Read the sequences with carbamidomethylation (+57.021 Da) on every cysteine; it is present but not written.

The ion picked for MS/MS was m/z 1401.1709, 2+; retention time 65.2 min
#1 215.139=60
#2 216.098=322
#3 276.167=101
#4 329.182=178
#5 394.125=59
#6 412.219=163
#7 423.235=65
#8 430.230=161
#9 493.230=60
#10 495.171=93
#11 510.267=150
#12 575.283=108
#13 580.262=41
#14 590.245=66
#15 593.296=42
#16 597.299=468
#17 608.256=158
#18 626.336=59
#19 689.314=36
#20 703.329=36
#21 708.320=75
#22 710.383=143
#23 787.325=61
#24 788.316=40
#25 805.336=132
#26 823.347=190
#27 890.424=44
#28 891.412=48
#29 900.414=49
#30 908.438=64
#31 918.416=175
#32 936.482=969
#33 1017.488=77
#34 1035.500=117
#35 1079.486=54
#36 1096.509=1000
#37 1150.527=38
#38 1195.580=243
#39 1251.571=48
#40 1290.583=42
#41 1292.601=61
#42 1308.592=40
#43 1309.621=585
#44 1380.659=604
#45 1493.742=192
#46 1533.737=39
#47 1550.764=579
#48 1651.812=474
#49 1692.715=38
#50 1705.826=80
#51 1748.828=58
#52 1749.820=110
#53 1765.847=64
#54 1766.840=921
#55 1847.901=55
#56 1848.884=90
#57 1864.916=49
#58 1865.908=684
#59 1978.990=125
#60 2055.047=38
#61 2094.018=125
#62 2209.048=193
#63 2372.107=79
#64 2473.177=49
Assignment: SQLTYDDIVN[+0.9840]TGLANVCPEISSFTR
Probability correct: 99%
Next best: nothing close
Formula: C120H189N31O44S | Matched intensity: 92% | From protein: Photosystem II extrinsic protein O (psbO, P10549) | Position in protein: 32-56 | Neutral mass: 2800.327 Da | Order not fixed by the main ion series: S1-Q2, P18-E19, T24-R25
Annotated peaks:
1096.509  y9
936.482  y8
1766.840  y16
1865.908  y17
1380.659  y12
1309.621  y11
1550.764  y14
1651.812  y15
597.299  y5
216.098  b2
1195.580  y10
2209.048  y20
1493.742  y13
823.347  b7
329.182  b3
918.416  b8-H2O
412.219  b4-H2O
430.230  b4
510.267  y4
710.383  y6
805.336  b7-H2O
2094.018  y19
1978.990  y18
1035.500  b9
1749.820  y16-NH3
575.283  b5-H2O
276.167  y2
495.171  internal TYDD
1848.884  y17-NH3
1705.826  b16
2372.107  y21
1017.488  b9-H2O
708.320  b6
423.235  y3
1292.601  y11-NH3
215.139  internal LT
493.230  internal LTYD
394.125  internal YDD
1748.828  y16-H2O
1847.901  y17-H2O
1079.486  y9-NH3
2473.177  y22
1251.571  b11
1290.583  b12-H2O
593.296  b5
1308.592  b12
1533.737  y14-NH3
1150.527  b10

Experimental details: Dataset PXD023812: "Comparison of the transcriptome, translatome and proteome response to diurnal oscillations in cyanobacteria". organism=Synechocystis sp. PCC 6803 substr. GT-I. Conditions of this sample: strain: PCC 6803 substrain GT-I; material: cells; medium: BG-11; setting: turbidostat photobioreactor, artificial day-night light regime, 7% CO2. Protease used: trypsin. MS2 spectra: HCD, acquired on Q Exactive HF.